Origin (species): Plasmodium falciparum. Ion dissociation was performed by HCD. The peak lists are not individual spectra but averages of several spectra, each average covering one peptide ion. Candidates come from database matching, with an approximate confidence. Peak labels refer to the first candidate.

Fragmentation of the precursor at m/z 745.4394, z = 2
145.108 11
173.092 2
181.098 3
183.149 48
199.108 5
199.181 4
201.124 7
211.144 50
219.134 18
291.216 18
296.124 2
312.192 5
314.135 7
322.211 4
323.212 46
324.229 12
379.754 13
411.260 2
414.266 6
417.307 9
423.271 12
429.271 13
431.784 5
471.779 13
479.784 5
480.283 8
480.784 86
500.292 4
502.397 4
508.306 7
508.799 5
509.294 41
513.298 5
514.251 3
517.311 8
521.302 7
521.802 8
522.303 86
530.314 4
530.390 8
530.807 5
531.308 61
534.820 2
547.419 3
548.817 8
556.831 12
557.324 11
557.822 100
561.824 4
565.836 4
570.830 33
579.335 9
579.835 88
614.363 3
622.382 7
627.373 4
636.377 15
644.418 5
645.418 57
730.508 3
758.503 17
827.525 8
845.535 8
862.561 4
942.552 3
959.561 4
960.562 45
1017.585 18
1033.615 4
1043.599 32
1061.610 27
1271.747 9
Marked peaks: 145.108 is whole tag | 181.098 is internal-TP-H2O | 183.149 is internal-PL-CO | 199.108 is internal-TP | 201.124 is y2-H2O | 211.144 is internal-PL | 219.134 is y2 | 296.124 is internal-DTP-H2O | 312.192 is internal-TPL | 314.135 is internal-DTP | 324.229 is internal-PLL | 411.260 is y4-H2O | 414.266 is b5-H2O++ | 417.307 is b1 | 423.271 is b5++ | 429.271 is y4 | 471.779 is b6-H2O++ | 480.784 is b6++ | 502.397 is a2 | 522.303 is b7-H2O++ | 530.314 is y5 | 530.390 is b2 | 531.308 is b7++ | 570.830 is b8-H2O++ | 579.835 is b8++ | 627.373 is b9-H2O++ | 636.377 is b9++ | 645.418 is b3 | 730.508 is a4 | 758.503 is b4 | 827.525 is b5-H2O | 845.535 is b5 | 942.552 is b6-H2O | 960.562 is b6 | 1033.615 is a7 | 1043.599 is b7-H2O | 1061.610 is b7 | 1271.747 is b9
Peptide call: (itraq4)-K(itraq4)IDLSDTPLLS
Match confidence: 0.99
PTMs: an iTRAQ 4-plex tag on the N-terminus and an iTRAQ 4-plex tag on K1
Theoretical neutral mass: 1488.8643 Da
Cleavages seen: 9 of 10
Protein: Glideosome-associated protein 45 (GAP45, Q8I5I8)